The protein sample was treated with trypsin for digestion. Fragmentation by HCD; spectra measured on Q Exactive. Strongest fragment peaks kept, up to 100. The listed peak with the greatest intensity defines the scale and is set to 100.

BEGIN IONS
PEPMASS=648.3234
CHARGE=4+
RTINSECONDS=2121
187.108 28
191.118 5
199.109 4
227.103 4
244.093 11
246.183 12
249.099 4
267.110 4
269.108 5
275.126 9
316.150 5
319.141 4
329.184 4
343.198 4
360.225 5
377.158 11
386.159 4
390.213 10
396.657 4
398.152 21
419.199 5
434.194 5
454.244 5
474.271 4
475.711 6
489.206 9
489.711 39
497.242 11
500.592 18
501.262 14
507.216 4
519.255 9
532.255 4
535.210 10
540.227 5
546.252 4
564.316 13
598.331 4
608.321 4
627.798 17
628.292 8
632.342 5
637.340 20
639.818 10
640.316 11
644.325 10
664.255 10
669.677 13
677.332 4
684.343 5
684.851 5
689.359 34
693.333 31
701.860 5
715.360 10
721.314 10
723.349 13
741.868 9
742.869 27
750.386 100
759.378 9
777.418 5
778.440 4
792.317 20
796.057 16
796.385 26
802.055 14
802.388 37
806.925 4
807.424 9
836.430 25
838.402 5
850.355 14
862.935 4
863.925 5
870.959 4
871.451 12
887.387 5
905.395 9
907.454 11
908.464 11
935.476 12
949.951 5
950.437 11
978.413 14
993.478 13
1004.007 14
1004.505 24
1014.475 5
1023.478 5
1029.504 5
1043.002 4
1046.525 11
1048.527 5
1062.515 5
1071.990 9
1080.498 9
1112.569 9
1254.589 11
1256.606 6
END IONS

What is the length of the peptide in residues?
The peptide has 23 residues.

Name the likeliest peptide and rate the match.
SVEMHHEQLPEARPGDNVGFNVK
How sure: 0.99
Not ruled out: n/a

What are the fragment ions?
246.183 [y2], 360.225 [y3], 564.316 [y5], 1046.525 [y10], 637.340 [y12^2+], 701.860 [y13^2+], 750.386 [y14^2+], 500.592 [y14^3+], 806.925 [y15^2+], 870.959 [y16^2+], 935.476 [y17^2+], 1004.007 [y18^2+], 669.677 [y18^3+], 715.360 [y19^3+], 802.055 [y21^3+], 187.108 [b2], 316.150 [b3], 721.314 [b6], 850.355 [b7], 978.413 [b8], 489.711 [b8^2+], 546.252 [b9^2+], 343.198 [y3-NH3], 1029.504 [y10-NH3], 741.868 [y14-NH3^2+], 319.141 [int GFN], 398.152 [int EMH], 454.244 [int PEAR], 535.210 [int EMHH], 608.321 [int PEARPG], 802.388 [y21^3+ 13C], 1004.505 [y18^2+ 13C]